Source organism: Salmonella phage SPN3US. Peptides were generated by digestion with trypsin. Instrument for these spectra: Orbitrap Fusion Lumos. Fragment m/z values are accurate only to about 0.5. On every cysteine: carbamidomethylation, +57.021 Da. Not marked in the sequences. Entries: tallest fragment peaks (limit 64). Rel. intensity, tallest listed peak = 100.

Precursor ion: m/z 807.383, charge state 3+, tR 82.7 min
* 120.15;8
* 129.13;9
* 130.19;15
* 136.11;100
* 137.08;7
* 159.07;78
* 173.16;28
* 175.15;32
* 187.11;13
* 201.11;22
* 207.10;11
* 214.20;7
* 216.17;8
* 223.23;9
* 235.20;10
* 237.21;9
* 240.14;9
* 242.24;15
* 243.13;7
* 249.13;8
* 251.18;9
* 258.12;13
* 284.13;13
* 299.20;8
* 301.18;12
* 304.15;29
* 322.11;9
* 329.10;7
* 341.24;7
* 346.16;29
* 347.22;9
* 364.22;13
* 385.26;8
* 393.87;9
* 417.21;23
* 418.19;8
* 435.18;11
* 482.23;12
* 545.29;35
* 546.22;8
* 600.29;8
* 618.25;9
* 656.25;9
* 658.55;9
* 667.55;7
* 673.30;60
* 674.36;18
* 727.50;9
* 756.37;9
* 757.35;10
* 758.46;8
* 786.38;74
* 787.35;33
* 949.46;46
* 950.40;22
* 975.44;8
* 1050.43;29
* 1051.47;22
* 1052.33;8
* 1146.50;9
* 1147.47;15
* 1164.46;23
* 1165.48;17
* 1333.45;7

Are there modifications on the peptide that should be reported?
No modifications to list.

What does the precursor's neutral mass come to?
Taking the proton mass 1.00728 off the m/z and then multiplying by 3 gives 2419.127 Da.

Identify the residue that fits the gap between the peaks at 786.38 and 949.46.
Observed 163.08, residue mass 163.06, matched to tyrosine (Y).

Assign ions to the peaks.
175.15 → y(1) +R
304.15 → y(2) +E
417.21 → y(3) +I
545.29 → y(4) +Q
673.30 → y(5) +Q
786.38 → y(6) +L
393.87 → y(6)^2
949.46 → y(7) +Y
1050.43 → y(8) +T
1164.46 → y(9) +N
201.11 → b(2) +LS
364.22 → b(3) +Y
435.18 → b(4) +A
656.25 → y(5)-NH3
1146.50 → y(9)-H2O
1147.47 → y(9)-NH3
346.16 → b(3)-H2O
727.50 → b(14)-H2O^2
173.16 → a(2)
136.11 → imm. Y
159.07 → imm. W
418.19 → y(3) isotope
546.22 → y(4) isotope
674.36 → y(5) isotope
787.35 → y(6) isotope
950.40 → y(7) isotope
1051.47 → y(8) isotope
1165.48 → y(9) isotope

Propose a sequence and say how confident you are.
LSYASDSSTSAWNTYLQQIER
Confidence: almost certain

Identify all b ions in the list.
b2, b3 and b4.